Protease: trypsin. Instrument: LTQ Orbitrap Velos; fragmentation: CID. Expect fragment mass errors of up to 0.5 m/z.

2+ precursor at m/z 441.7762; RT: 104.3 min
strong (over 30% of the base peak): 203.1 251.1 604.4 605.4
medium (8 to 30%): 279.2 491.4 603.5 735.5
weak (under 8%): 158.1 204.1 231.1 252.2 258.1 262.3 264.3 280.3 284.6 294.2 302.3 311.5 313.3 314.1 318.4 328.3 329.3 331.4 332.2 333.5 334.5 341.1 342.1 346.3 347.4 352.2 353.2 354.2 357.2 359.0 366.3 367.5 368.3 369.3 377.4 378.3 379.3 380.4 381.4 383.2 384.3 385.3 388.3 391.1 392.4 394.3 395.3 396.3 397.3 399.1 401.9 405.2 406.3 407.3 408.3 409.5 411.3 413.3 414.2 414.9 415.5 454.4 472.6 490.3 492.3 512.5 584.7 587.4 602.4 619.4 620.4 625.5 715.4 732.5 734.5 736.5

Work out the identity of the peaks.
y2+ = 264.3, y3+ = 377.4, y4+ = 491.4, y5+ = 604.4, y6+ = 735.5, y6++ = 368.3, b2+ = 279.2, b5-NH3+ = 602.4, a2+ = 251.1, y4+ isotope = 492.3, y5+ isotope = 605.4, y6+ isotope = 736.5

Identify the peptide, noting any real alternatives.
FMINLLK(+4) [0.99]

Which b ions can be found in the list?
b2.

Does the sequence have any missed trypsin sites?
No site was missed.

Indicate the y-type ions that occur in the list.
y2, y3, y4, y5 and y6.

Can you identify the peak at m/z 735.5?
m/z 735.5 is labelled y6+, which refers to the last 6 residues (MINLLK), charge 1+.